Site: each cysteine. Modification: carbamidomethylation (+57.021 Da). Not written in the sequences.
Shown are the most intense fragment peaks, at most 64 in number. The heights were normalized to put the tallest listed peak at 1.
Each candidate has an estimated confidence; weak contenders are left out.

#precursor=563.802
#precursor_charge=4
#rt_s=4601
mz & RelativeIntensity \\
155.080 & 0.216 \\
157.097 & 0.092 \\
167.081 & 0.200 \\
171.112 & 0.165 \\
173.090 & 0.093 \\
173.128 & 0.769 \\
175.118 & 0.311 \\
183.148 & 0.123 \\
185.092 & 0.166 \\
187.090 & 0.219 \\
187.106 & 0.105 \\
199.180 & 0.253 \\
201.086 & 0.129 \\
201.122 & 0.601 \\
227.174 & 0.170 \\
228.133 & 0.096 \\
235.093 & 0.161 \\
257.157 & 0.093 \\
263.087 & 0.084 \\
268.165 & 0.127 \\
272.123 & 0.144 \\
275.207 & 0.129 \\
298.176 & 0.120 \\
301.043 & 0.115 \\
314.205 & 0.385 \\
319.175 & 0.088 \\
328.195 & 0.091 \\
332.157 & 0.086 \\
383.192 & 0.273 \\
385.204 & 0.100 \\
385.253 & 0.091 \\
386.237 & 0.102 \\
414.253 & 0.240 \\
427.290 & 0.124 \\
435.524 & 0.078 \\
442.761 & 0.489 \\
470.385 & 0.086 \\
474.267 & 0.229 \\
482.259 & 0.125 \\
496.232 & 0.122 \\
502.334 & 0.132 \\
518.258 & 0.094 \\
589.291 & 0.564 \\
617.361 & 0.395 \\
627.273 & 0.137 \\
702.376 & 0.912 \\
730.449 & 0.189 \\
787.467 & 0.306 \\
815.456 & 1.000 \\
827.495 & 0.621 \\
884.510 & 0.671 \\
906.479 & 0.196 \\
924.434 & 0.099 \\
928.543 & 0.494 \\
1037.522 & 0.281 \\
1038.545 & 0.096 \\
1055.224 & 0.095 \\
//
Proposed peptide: MMNIHPSLLPSFPGLDVQKK (confident, 99%)
PTMs: none
Molecular formula: C102H166N26O27S2
Monoisotopic mass: 2251.1857 Da
Intensity explained: 34%
Backbone bonds with an ion: 10 of 19
Peak assignments: y8 = 884.510, y8++ = 442.761, y5 = 617.361, internal-SLL = 314.205, y7 = 787.467, b9 = 1037.522, internal-PGLD = 383.192, y6 = 730.449, a2 = 235.093, b5 = 627.273, y4 = 502.334, y2 = 275.207, internal-PGL = 268.165, internal-PGLDV = 482.259, internal-MNIH = 496.232, internal-PSL = 298.176, y3-NH3 = 386.237, internal-GLDV = 385.204, b8 = 924.434, y3-H2O = 385.253, internal-PSF = 332.157, b2 = 263.087

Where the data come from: In terms of species, the sample is from Nitrospira moscoviensis. Recorded for this sample: run type: fraction series; strain: M-1; genome: NZ_CP011801.1; material: cells; medium: NOB mineral salts medium with nitrite; setting: membrane bioreactor, steady state; extract: soluble protein fraction, high pH reversed-phase fractionated; fraction: high pH fraction 8. Peptides were produced with trypsin as the protease. Mass spectrometer used: Q Exactive.